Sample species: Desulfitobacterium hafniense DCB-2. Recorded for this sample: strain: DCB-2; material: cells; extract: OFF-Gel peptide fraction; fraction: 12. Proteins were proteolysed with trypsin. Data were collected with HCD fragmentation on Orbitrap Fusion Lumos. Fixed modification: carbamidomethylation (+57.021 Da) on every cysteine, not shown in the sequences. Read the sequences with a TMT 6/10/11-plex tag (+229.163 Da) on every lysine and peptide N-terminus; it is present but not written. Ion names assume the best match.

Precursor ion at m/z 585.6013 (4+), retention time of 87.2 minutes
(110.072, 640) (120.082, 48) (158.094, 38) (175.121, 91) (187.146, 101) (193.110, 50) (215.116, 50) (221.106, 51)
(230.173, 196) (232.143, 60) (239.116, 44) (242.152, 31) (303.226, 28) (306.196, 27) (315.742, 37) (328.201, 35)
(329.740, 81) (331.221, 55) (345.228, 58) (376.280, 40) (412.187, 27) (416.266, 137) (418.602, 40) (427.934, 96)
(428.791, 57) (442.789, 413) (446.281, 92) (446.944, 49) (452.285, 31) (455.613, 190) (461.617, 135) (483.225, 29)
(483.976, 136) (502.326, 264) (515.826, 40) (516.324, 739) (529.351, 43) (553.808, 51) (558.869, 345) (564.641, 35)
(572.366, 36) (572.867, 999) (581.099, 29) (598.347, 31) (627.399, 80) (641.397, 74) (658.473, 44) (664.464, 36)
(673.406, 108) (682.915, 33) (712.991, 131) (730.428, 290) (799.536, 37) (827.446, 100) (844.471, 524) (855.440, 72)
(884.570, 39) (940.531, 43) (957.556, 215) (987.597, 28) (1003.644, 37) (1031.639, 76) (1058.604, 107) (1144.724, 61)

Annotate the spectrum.
y1	175.121
y2	232.143
y3	345.228
y4	416.266
y5	529.351
y7	673.406
y8	730.428
y9	844.471
y10	957.556
y11	1058.604
b2	658.473
b2++	329.740
b4	884.570
b4++	442.789
b5	1031.639
b5++	516.324
b6	1144.724
b6++	572.867
b7++	641.397
b7+++	427.934
b8+++	461.617
y1-NH3	158.094
y2-NH3	215.116
y3-NH3	328.201
y9-NH3	827.446
y10-NH3	940.531
b8-H2O++	682.915
a5	1003.644
prec-H2O++++	581.099
HT-H2O internal	221.106
HT internal	239.116
GLA internal	242.152
immonium H	110.072
immonium F	120.082
whole tag	230.173

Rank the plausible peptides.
{"AKPEFLHTLNGSGLAIGR": "99%"}

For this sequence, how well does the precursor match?
Using the theoretical m/z of 585.5955, one obtains an error of +10.0 ppm.

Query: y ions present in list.
y1, y2, y3, y4, y5, y7, y8, y9, y10 and y11.